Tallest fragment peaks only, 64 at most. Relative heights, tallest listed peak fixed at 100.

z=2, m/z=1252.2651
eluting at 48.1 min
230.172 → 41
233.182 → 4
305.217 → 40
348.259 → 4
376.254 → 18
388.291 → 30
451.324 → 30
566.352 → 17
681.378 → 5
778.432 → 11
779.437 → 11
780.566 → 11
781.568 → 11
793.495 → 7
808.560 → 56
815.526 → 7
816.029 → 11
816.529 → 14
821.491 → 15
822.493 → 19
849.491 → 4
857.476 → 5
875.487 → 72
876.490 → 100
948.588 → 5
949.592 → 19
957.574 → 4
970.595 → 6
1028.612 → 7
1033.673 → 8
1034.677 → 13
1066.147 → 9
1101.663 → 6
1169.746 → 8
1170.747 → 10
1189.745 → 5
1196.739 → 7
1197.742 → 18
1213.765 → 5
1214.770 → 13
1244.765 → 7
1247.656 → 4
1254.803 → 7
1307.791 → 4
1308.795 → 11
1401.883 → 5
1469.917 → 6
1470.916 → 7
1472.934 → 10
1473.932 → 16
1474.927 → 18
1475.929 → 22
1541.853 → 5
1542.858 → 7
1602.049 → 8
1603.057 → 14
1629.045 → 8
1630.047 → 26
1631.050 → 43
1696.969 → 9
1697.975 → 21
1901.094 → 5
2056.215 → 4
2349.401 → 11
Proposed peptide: [+304.2071]-AK[+304.2071]PQYK[+304.2071]PPDDK[+304.2071]
Reliability: 0.99
Mods: a TMTpro tag on the N-terminus, a TMTpro tag on K2, a TMTpro tag on K6 and a TMTpro tag on K11 | Elemental formula: C90[13C]28H191N19[15N]8O30 | Monoisotopic mass: 2502.4952 Da | Mass error: +8.2 ppm | Intensity explained: 33% | Bond coverage: 9 of 10 | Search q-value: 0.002 | From protein: Microtubule-associated protein 6 (Map6, Q7TSJ2) | Position in protein: 448-458
Ion assignments:
230.172 → 41 ?
233.182 → 4 ?
305.217 → 40 cleaved tag
348.259 → 4 a1
376.254 → 18 b1
388.291 → 30 ?
451.324 → 30 y1
566.352 → 17 y2
681.378 → 5 y3
778.432 → 11 y4
779.437 → 11 y4 M+1
780.566 → 11 a2
781.568 → 11 ?
793.495 → 7 ?
808.560 → 56 b2
815.526 → 7 ?
816.029 → 11 ?
816.529 → 14 ?
821.491 → 15 int. K[+304.2071]PQY
822.493 → 19 ?
849.491 → 4 ?
857.476 → 5 y5-H2O
875.487 → 72 y5
876.490 → 100 ?
948.588 → 5 ?
949.592 → 19 ?
957.574 → 4 ?
970.595 → 6 ?
1028.612 → 7 ?
1033.673 → 8 b4
1034.677 → 13 ?
1066.147 → 9 ?
1101.663 → 6 ?
1169.746 → 8 ?
1170.747 → 10 ?
1189.745 → 5 ?
1196.739 → 7 b5
1197.742 → 18 ?
1213.765 → 5 ?
1214.770 → 13 ?
1244.765 → 7 ?
1247.656 → 4 ?
1254.803 → 7 ?
1307.791 → 4 y6
1308.795 → 11 ?
1401.883 → 5 ?
1469.917 → 6 ?
1470.916 → 7 ?
1472.934 → 10 ?
1473.932 → 16 ?
1474.927 → 18 ?
1475.929 → 22 ?
1541.853 → 5 ?
1542.858 → 7 ?
1602.049 → 8 ?
1603.057 → 14 ?
1629.045 → 8 b6
1630.047 → 26 ?
1631.050 → 43 ?
1696.969 → 9 ?
1697.975 → 21 ?
1901.094 → 5 ?
2056.215 → 4 ?
2349.401 → 11 ?

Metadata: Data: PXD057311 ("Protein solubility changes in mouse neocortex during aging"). The sample originates from Mus musculus. Recorded for this sample: run type: fraction series; material: neocortex; fraction: basic pH fraction 20. The protein sample was treated with trypsin for digestion. Run on Orbitrap Exploris 480, fragmented with HCD.